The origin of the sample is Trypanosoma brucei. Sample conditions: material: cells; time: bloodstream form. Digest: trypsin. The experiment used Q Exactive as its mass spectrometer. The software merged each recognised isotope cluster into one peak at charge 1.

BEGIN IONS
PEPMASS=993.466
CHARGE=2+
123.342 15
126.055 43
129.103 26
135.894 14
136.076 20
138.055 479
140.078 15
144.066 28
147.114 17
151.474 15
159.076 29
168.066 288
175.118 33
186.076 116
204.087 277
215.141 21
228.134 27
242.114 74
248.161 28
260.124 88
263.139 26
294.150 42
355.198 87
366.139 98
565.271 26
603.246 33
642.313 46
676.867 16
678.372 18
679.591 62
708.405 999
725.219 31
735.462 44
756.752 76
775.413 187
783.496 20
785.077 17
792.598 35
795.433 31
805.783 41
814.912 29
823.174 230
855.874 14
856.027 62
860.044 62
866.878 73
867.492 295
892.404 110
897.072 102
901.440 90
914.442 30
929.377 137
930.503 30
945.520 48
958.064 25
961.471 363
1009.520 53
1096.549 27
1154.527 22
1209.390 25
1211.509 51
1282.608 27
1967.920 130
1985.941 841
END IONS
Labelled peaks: prec-CH4SO++ at 961.471 | y6 at 775.413 | b3 at 260.124 | b4-H2O at 355.198 | b3-H2O at 242.114 | y8 at 1009.520 | b12 at 1211.509 | y8-CH4SO at 945.520 | y2 at 294.150 | y16++ at 914.442 | b2 at 159.076 | y9 at 1096.549 | y11 at 1282.608 | y4 at 565.271 | y1-H2O at 129.103 | y5 at 678.372 | y1 at 147.114
Peptide call: SATITDDGESPHPLRDM[+15.9949]K - fairly high
Chemical formula: C81H132N24O32S
Monoisotopic mass: 1984.9160 Da
Cleavages seen: 10 of 17
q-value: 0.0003
Protein match: Elongation factor 2 (Tb10.70.2650, Q38BE4)
Organism: Trypanosoma brucei
Order not shown by the fragments: S1-A2, I4-D7, G8-E9, P11-H12, R15-D16